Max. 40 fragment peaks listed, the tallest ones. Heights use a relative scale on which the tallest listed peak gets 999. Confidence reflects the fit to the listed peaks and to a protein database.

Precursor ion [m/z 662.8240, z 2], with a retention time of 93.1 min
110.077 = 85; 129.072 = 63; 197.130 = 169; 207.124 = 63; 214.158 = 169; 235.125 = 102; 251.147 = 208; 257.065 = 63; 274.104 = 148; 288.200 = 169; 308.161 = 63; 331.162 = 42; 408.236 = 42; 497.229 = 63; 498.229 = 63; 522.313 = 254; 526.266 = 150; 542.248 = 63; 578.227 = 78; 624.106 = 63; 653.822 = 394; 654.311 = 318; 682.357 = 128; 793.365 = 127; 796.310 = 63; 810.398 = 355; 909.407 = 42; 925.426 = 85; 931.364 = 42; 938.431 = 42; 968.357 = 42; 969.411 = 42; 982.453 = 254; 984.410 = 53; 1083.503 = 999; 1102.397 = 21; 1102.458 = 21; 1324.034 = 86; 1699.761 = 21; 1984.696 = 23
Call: QITGDQC[Carbamidomethyl]PHLR
Conf.: confident
Formula: C54H89N19O18S
Calculated mass: 1323.6354 Da
Precursor error: -1.4 ppm
Share of listed intensity explained: 73%
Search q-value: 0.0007
Marked peaks:
110.077 = 85 = n/a; 129.072 = 63 = n/a; 197.130 = 169 = n/a; 207.124 = 63 = n/a; 214.158 = 169 = a2; 235.125 = 102 = n/a; 251.147 = 208 = internal HL; 257.065 = 63 = n/a; 274.104 = 148 = internal TGD; 288.200 = 169 = y2; 308.161 = 63 = n/a; 331.162 = 42 = n/a; 408.236 = 42 = y3-17; 497.229 = 63 = b5-18; 498.229 = 63 = b5-17; 522.313 = 254 = y4; 526.266 = 150 = n/a; 542.248 = 63 = y9^2+; 578.227 = 78 = n/a; 624.106 = 63 = n/a; 653.822 = 394 = p-18^2+; 654.311 = 318 = p-17^2+; 682.357 = 128 = y5; 793.365 = 127 = y6-17; 796.310 = 63 = n/a; 810.398 = 355 = y6; 909.407 = 42 = n/a; 925.426 = 85 = y7; 931.364 = 42 = n/a; 938.431 = 42 = n/a; 968.357 = 42 = n/a; 969.411 = 42 = n/a; 982.453 = 254 = y8; 984.410 = 53 = n/a; 1083.503 = 999 = y9; 1102.397 = 21 = n/a; 1102.458 = 21 = n/a; 1324.034 = 86 = n/a; 1699.761 = 21 = n/a; 1984.696 = 23 = n/a

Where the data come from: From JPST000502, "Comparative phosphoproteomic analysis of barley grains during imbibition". Recorded for this sample: organism: Hordeum vulgare; strain: Golden Promise; material: embryo; extract: phosphopeptide enrichment (HAMMOC, titania). The protease here was trypsin. Spectrometer: TripleTOF 5600.